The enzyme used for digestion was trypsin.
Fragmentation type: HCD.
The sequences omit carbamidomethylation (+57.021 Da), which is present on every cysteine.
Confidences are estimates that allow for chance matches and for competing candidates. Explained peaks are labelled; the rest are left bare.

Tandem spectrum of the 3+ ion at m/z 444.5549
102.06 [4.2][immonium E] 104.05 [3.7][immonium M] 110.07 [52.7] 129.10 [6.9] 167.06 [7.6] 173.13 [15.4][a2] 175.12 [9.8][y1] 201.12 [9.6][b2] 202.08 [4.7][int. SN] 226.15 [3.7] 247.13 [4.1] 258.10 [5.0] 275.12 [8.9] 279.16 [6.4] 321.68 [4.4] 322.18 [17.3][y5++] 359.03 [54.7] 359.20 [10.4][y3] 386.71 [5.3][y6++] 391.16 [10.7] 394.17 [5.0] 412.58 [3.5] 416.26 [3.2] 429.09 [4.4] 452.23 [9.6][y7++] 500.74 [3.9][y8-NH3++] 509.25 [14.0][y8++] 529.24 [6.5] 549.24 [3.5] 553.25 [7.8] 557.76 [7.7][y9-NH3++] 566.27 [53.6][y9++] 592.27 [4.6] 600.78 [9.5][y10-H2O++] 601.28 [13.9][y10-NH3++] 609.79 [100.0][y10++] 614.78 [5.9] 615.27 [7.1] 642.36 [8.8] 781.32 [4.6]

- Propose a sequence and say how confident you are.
  LSNNMEQRPSR
Conf.: confident, 99%

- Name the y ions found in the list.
  y1, y3, y5, y6, y7, y8, y9 and y10.